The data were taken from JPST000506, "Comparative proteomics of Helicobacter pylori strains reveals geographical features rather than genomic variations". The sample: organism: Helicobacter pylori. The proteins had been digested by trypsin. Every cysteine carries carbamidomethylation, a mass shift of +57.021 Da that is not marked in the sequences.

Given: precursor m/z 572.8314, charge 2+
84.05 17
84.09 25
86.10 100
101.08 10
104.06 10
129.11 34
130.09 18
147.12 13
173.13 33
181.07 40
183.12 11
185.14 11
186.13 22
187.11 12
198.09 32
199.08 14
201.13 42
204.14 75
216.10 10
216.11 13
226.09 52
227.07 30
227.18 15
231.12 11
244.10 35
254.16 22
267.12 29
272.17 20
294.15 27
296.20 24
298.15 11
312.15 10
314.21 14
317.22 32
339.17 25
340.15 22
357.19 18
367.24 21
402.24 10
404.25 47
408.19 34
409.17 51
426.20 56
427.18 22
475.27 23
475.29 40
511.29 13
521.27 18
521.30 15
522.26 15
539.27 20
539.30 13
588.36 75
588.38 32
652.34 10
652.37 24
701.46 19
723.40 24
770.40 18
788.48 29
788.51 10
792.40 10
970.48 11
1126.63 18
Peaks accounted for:
m/z 204.14: y2 +GK
m/z 317.22: y3 +L
m/z 404.25: y4 +S
m/z 475.29: y5 +A
m/z 588.36: y6 +I
m/z 701.46: y7 +I
m/z 788.48: y8 +S
m/z 244.10: b2 +QD
m/z 357.19: b3 +L
m/z 186.13: y2-H2O
m/z 187.11: y2-NH3
m/z 226.09: b2-H2O
m/z 227.07: b2-NH3
m/z 339.17: b3-H2O
m/z 340.15: b3-NH3
m/z 426.20: b4-H2O
m/z 427.18: b4-NH3
m/z 539.27: b5-H2O
m/z 652.37: b6-H2O
m/z 723.40: b7-H2O
m/z 216.10: a2
m/z 227.18: II internal
m/z 314.21: LSI internal
Peptide call: QDLSIIASLGK [0.99]
Mods: none | Error: -1.5 ppm | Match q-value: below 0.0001 | Neutral mass: 1143.648 Da